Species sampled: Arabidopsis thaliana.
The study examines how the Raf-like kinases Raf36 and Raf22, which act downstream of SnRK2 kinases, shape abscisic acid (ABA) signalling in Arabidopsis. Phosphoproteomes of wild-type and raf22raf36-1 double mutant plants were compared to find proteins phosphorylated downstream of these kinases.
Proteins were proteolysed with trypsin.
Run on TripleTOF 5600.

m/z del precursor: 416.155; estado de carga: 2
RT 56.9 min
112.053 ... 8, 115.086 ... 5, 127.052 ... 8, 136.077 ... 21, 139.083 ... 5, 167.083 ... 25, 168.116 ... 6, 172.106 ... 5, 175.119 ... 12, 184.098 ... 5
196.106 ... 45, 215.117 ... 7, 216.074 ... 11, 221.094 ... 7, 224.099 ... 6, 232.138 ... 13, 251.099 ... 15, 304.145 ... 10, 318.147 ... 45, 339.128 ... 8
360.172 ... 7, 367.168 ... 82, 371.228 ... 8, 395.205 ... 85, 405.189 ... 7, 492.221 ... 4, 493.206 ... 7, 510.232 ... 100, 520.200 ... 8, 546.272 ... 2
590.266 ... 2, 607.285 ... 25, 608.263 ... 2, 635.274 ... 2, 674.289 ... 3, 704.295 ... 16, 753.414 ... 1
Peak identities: 175.119: y1, 232.138: y2, 395.205: y3, 510.232: y4, 607.285: y5, 304.145: y5++, 215.117: y2-NH3, 492.221: y4-H2O, 493.206: y4-NH3, 127.052: b2-H3PO4, 339.128: b4-H3PO4, 367.168: p-H3PO4++, 221.094: int YG, 136.077: Imm-Y
Best hit: GS(+79.97)PDYGR
Conf.: near certain
Elemental formula: C31H47N10O15P; Calculated mass: 830.2960 Da; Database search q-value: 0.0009; Order not fixed by the main ion series: G1-S2